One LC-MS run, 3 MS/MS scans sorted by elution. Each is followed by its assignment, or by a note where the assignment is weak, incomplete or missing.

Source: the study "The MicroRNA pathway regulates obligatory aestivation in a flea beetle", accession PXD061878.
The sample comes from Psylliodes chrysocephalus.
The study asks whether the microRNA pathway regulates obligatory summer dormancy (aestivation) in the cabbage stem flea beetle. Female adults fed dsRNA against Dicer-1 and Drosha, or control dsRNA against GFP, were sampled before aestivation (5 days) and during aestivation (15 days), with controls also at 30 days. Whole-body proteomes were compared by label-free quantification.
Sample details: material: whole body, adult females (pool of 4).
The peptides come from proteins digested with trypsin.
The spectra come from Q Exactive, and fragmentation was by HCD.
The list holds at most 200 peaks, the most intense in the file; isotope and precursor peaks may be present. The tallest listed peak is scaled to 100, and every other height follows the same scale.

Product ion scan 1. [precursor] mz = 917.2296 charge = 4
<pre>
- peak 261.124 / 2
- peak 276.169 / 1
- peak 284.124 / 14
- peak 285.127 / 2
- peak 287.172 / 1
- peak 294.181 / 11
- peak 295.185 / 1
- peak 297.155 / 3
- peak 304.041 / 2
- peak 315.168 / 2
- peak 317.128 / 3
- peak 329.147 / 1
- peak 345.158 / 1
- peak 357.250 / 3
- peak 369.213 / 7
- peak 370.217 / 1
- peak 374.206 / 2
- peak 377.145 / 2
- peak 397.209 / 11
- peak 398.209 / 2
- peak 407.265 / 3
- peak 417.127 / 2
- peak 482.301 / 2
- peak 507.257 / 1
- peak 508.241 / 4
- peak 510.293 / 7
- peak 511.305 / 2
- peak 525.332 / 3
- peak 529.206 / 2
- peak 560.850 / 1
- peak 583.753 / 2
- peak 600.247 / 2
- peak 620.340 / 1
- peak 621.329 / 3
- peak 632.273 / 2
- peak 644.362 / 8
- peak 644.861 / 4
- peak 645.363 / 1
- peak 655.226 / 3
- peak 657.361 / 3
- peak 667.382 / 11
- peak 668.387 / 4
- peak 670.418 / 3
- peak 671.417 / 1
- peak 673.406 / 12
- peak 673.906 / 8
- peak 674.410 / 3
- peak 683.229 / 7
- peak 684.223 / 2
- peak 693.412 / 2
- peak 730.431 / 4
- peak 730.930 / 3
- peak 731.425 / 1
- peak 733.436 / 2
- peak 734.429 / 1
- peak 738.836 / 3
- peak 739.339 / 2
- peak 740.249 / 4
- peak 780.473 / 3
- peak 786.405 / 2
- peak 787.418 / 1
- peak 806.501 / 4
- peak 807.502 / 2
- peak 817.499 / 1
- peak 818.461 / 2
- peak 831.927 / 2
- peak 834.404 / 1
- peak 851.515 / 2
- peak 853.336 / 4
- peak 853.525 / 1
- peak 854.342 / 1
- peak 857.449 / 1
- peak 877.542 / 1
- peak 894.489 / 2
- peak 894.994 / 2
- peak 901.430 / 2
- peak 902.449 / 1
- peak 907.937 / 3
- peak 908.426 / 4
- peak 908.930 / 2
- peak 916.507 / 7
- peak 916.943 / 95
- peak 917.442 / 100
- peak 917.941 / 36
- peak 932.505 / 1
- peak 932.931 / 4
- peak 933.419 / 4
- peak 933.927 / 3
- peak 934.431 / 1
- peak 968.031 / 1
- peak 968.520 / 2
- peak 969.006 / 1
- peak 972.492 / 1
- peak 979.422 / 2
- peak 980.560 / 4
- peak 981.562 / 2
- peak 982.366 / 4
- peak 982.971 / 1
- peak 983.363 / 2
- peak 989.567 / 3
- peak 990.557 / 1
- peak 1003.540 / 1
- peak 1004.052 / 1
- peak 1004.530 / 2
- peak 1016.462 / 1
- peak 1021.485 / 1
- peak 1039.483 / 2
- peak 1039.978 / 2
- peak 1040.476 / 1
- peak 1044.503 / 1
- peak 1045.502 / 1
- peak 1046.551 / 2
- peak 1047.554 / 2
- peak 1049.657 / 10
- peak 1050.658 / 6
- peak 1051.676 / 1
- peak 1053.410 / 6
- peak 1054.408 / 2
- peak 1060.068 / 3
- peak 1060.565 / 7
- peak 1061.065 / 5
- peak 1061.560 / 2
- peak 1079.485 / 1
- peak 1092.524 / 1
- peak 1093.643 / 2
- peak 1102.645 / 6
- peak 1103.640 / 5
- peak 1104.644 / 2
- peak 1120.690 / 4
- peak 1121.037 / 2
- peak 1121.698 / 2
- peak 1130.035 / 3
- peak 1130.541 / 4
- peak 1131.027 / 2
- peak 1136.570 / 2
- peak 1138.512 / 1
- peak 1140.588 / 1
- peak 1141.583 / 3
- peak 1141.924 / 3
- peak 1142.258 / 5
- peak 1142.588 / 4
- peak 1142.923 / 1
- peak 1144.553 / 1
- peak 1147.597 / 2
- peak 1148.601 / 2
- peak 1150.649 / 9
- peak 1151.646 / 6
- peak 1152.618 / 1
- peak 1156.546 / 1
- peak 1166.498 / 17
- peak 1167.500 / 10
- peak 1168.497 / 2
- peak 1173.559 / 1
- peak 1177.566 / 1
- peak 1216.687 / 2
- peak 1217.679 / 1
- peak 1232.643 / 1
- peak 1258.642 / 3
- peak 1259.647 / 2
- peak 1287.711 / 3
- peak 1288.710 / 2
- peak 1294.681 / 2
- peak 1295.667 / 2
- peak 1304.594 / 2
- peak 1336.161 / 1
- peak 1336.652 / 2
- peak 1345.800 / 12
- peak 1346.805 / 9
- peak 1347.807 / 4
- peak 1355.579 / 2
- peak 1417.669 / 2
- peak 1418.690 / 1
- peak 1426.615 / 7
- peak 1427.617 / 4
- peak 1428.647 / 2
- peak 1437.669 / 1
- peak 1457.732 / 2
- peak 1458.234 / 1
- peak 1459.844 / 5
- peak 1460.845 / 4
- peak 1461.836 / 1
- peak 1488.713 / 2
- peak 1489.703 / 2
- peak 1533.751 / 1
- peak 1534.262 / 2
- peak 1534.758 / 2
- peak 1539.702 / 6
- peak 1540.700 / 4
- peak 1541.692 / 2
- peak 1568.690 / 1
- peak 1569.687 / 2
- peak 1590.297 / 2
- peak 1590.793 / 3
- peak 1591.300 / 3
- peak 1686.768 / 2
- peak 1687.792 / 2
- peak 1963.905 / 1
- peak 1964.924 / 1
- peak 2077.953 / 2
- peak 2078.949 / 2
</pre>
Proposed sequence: QIPADIIFEDDKC(+57.02)LAFNDVNPQAPVHFLVIPK picked at isotope +2 - leaning, 75%; or QIPADIIFEDDKC(+57.02)LAFN(+0.98)DVNPQAPVHFLVIPK picked at isotope +1 - doubtful, 5%; or Q(+0.98)IPADIIFEDDKC(+57.02)LAFNDVNPQAPVHFLVIPK picked at isotope +1 - doubtful, 5%
Observed mass: 3664.889 Da (M+2 peak)
Peak annotations, taking the likeliest candidate: 357.250 [y3], 853.525 [y7], 1049.657 [y9], 525.332 [y9++], 1120.690 [y10], 560.850 [y10++], 1345.800 [y12], 673.406 [y12++], 1459.844 [y13], 730.431 [y13++], 894.489 [y16++], 968.031 [y17++], 1003.540 [y18++], 1060.068 [y19++], 1141.583 [y30+++], 507.257 [b5-H2O], 508.241 [b5-NH3], 620.340 [b6-H2O], 621.329 [b6-NH3], 733.436 [b7-H2O], 1044.503 [b18-H2O++], 673.906 [y12++ isotope], 674.410 [y12++ 2nd isotope], 730.930 [y13++ isotope], 731.425 [y13++ 2nd isotope], 894.994 [y16++ isotope], 1050.658 [y9 isotope], 1060.565 [y19++ isotope], 1061.065 [y19++ 2nd isotope], 1061.560 [y19++ 3rd isotope], 1121.698 [y10 isotope], 1141.924 [y30+++ isotope], 1142.258 [y30+++ 2nd isotope], 1142.588 [y30+++ 3rd isotope], 1346.805 [y12 isotope], 1347.807 [y12 2nd isotope], 1460.845 [y13 isotope], 1461.836 [y13 2nd isotope]

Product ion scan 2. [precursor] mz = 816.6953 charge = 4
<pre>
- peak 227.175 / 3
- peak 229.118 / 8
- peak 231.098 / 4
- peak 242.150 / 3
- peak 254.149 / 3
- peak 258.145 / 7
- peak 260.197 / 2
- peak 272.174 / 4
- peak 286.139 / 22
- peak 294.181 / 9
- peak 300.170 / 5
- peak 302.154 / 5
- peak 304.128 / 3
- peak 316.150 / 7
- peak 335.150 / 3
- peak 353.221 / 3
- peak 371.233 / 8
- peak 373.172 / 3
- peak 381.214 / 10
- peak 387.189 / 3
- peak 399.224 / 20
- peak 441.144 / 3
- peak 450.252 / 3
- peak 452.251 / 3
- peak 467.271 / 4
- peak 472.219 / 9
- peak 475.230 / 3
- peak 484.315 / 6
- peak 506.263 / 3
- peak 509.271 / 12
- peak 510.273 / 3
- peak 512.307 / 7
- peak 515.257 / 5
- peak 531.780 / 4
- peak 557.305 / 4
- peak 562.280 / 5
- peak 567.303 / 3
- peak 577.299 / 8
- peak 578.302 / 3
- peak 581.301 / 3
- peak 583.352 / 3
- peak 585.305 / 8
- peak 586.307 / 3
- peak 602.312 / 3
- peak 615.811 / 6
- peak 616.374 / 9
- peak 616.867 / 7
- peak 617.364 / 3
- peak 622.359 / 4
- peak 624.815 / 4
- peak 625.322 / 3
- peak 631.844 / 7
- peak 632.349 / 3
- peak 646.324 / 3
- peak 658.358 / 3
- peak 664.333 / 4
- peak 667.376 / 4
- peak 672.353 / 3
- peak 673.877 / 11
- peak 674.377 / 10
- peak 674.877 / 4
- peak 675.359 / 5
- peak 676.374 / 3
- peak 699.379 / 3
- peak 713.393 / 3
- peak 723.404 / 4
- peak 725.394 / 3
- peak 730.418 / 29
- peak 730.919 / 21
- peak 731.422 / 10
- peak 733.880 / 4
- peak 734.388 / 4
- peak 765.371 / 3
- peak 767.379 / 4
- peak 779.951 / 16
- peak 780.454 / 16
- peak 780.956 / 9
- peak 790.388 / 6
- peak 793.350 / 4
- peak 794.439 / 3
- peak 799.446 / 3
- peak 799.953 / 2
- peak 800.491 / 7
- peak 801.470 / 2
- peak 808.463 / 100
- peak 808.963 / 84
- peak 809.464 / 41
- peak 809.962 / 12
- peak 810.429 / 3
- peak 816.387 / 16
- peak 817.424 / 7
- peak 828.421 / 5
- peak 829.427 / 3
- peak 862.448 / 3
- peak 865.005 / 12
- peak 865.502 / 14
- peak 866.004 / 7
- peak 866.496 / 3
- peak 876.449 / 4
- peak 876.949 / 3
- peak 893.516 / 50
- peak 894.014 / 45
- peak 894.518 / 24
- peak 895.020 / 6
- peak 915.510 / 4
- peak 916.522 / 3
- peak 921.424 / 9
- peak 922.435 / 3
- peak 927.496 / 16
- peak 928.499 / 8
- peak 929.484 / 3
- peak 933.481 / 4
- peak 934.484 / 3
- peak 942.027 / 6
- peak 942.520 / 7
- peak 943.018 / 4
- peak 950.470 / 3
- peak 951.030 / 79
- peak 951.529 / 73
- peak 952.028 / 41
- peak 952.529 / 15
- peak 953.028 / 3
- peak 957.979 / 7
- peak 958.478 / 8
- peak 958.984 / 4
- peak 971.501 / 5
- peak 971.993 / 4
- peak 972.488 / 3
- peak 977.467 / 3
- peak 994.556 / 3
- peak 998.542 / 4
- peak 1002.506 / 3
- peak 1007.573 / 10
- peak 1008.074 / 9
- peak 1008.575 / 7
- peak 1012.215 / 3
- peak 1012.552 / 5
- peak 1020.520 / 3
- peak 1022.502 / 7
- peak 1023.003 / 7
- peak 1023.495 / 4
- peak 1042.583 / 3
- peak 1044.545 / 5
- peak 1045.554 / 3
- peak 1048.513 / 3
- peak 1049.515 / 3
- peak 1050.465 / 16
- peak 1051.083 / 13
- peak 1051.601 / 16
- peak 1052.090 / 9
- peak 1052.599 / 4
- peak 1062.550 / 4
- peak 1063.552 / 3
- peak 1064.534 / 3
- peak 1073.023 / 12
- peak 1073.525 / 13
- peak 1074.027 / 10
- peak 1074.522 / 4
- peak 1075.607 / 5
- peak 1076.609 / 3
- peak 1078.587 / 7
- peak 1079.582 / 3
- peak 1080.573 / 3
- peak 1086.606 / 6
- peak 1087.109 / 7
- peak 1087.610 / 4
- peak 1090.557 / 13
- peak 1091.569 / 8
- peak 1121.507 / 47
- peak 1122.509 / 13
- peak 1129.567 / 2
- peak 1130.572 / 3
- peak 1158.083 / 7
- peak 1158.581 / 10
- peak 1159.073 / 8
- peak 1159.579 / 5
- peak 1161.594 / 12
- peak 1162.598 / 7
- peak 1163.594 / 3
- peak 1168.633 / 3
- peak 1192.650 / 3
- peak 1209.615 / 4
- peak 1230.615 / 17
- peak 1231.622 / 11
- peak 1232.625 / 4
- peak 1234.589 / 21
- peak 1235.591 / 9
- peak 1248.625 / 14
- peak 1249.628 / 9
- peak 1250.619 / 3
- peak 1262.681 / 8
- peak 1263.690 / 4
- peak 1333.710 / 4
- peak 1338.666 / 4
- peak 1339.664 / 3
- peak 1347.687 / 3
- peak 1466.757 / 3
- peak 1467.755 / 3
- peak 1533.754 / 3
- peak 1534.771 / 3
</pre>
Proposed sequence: IDWGIKDVYASIDGLGVLDRPLAATIGASFK picked at isotope +2 - confident, 99%
PTMs: none; Monoisotopic mass: 3260.7445 Da; Bond coverage: 24 of 30; Observed mass: 3262.752 Da (M+2 peak); Residues the ladder does not order: I1-D2, W3-G4, D19-R20, P21-A23, F30-K31
Peak annotations: 294.181 [y2], 381.214 [y3], 452.251 [y4], 509.271 [y5], 622.359 [y6], 723.404 [y7], 794.439 [y8], 1075.607 [y11], 673.877 [y13++], 730.418 [y14++], 779.951 [y15++], 808.463 [y16++], 865.005 [y17++], 893.516 [y18++], 951.030 [y19++], 1007.573 [y20++], 1051.083 [y21++], 1086.606 [y22++], 229.118 [b2], 472.219 [b4], 585.305 [b5], 713.393 [b6], 828.421 [b7], 927.496 [b8], 1090.557 [b9], 1161.594 [b10], 581.301 [b10++], 1248.625 [b11], 624.815 [b11++], 1533.754 [b14], 767.379 [b14++], 942.027 [y19-H2O++], 1042.583 [y21-NH3++], 1230.615 [b11-H2O], 615.811 [b11-H2O++], 672.353 [b12-H2O++], 557.305 [a5], 242.150 [int IGA], 286.139 [int IDG], 316.150 [int SID], 353.221 [int PLAA], 373.172 [int SIDG], 387.189 [int ASID], 399.224 [int IDGL], 506.263 [int KDVY], 510.273 [y5 isotope], 586.307 [b5 isotope], 625.322 [b11++ isotope], 674.377 [y13++ isotope], 674.877 [y13++ 2nd isotope], 730.919 [y14++ isotope], 731.422 [y14++ 2nd isotope], 780.454 [y15++ isotope], 780.956 [y15++ 2nd isotope], 808.963 [y16++ isotope], 809.464 [y16++ 2nd isotope], 809.962 [y16++ 3rd isotope], 829.427 [b7 isotope], 865.502 [y17++ isotope], 866.004 [y17++ 2nd isotope], 894.014 [y18++ isotope], 894.518 [y18++ 2nd isotope], 895.020 [y18++ 3rd isotope], 928.499 [b8 isotope], 942.520 [y19-H2O++ isotope], 943.018 [y19-H2O++ 2nd isotope], 951.529 [y19++ isotope], 952.028 [y19++ 2nd isotope], 952.529 [y19++ 3rd isotope], 1008.074 [y20++ isotope], 1008.575 [y20++ 2nd isotope], 1076.609 [y11 isotope], 1087.109 [y22++ isotope], 1087.610 [y22++ 2nd isotope], 1091.569 [b9 isotope], 1162.598 [b10 isotope], 1163.594 [b10 2nd isotope], 1231.622 [b11-H2O isotope], 1232.625 [b11-H2O 2nd isotope], 1249.628 [b11 isotope]

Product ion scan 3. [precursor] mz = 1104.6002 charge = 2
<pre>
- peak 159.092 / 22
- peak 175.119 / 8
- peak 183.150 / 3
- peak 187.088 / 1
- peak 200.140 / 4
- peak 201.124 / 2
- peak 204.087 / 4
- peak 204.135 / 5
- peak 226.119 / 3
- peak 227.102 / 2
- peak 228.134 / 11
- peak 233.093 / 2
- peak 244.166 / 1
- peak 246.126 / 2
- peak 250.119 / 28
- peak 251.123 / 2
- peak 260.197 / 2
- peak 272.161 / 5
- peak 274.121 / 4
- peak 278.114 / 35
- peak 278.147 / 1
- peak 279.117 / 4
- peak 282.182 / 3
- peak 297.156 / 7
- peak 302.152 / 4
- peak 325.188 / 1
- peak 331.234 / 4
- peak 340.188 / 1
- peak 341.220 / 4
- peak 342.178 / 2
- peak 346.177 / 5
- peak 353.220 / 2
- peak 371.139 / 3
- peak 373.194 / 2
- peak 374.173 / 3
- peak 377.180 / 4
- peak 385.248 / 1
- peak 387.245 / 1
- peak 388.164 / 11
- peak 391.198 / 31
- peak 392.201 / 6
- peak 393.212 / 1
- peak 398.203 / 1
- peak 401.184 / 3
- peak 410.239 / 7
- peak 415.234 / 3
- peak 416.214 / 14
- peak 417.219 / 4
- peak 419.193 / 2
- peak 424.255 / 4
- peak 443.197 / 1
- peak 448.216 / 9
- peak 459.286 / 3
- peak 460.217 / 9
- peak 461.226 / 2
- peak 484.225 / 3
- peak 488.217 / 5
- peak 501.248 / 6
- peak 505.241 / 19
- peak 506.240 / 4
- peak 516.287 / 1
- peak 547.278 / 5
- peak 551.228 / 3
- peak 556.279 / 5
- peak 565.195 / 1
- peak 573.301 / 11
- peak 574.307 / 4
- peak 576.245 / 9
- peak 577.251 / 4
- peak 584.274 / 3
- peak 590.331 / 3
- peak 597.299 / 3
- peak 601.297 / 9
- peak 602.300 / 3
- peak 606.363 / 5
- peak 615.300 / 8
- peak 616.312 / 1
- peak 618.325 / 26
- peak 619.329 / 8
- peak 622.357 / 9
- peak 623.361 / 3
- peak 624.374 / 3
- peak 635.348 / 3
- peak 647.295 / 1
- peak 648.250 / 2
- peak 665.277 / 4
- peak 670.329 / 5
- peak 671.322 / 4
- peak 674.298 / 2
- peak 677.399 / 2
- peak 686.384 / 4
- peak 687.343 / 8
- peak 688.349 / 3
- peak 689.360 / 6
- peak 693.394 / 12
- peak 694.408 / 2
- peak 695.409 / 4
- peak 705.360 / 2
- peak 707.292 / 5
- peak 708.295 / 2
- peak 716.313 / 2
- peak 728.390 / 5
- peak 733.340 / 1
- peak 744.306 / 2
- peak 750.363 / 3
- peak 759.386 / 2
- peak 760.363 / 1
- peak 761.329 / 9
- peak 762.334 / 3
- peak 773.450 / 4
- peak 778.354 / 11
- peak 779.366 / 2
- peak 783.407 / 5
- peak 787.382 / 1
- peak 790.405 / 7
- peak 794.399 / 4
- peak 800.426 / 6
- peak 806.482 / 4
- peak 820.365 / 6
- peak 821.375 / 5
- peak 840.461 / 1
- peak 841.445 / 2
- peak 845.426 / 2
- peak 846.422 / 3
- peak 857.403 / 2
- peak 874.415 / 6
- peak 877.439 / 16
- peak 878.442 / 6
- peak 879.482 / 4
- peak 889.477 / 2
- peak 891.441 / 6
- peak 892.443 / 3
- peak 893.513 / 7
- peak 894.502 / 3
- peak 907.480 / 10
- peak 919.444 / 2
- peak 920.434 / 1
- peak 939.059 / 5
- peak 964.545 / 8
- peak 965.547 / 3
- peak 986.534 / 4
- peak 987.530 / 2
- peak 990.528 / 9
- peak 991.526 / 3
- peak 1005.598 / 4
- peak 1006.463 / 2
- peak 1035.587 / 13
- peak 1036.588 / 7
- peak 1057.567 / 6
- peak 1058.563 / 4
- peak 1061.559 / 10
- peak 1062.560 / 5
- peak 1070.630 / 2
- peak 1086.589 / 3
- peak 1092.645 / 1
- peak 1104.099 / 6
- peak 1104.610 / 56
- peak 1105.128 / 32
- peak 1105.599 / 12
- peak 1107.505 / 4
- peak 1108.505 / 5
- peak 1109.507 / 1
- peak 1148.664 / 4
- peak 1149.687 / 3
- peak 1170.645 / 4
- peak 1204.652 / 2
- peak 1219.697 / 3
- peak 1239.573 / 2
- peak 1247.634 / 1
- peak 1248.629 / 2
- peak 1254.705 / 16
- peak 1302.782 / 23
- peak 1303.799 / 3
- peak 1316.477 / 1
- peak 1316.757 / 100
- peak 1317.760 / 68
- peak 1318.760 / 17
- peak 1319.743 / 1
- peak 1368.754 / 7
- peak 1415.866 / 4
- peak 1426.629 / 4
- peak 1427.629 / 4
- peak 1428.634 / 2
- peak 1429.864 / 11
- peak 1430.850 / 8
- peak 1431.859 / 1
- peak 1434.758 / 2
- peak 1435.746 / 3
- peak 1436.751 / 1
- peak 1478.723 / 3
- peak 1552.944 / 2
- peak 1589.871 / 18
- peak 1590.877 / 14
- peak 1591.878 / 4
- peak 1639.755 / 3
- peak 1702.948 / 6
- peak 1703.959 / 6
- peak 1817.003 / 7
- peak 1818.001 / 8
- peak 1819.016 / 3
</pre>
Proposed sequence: NYINLC(+57.02)IPAIAASIAYQALK picked at isotope +1 - confident, 99%
PTMs: carbamidomethylation on C6; Monoisotopic mass: 2206.1820 Da; Bond coverage: 16 of 19; Observed mass: 2207.186 Da (M+1 peak); Residues the ladder does not order: N1-Y2, Y16-Q17, L19-K20
Peak annotations: 260.197 [y2], 331.234 [y3], 622.357 [y5], 693.394 [y6], 806.482 [y7], 893.513 [y8], 964.545 [y9], 1035.587 [y10], 1148.664 [y11], 1219.697 [y12], 1316.757 [y13], 1589.871 [y15], 1702.948 [y16], 1817.003 [y17], 278.114 [b2], 391.198 [b3], 505.241 [b4], 618.325 [b5], 778.354 [b6], 891.441 [b7], 374.173 [b3-NH3], 488.217 [b4-NH3], 601.297 [b5-NH3], 761.329 [b6-NH3], 874.415 [b7-NH3], 250.119 [a2], 590.331 [a5], 750.363 [a6], 1104.099 [parent++], 200.140 [int IN-CO], 201.124 [int SI], 228.134 [int IN], 246.126 [int LC(+57.02)-CO], 272.161 [int ASI], 274.121 [int LC(+57.02)], 282.182 [int IPA], 341.220 [int INL], 353.220 [int PAIA], 388.164 [int NLC(+57.02)], 424.255 [int PAIAA], 501.248 [int INLC(+57.02)], 251.123 [a2 isotope], 279.117 [b2 isotope], 392.201 [b3 isotope], 506.240 [b4 isotope], 602.300 [b5-NH3 isotope], 619.329 [b5 isotope], 623.361 [y5 isotope], 762.334 [b6-NH3 isotope], 892.443 [b7 isotope], 965.547 [y9 isotope], 1036.588 [y10 isotope], 1104.610 [parent++ isotope], 1317.760 [y13 isotope], 1318.760 [y13 2nd isotope], 1590.877 [y15 isotope], 1591.878 [y15 2nd isotope], 1703.959 [y16 isotope], 1818.001 [y17 isotope], 1819.016 [y17 2nd isotope]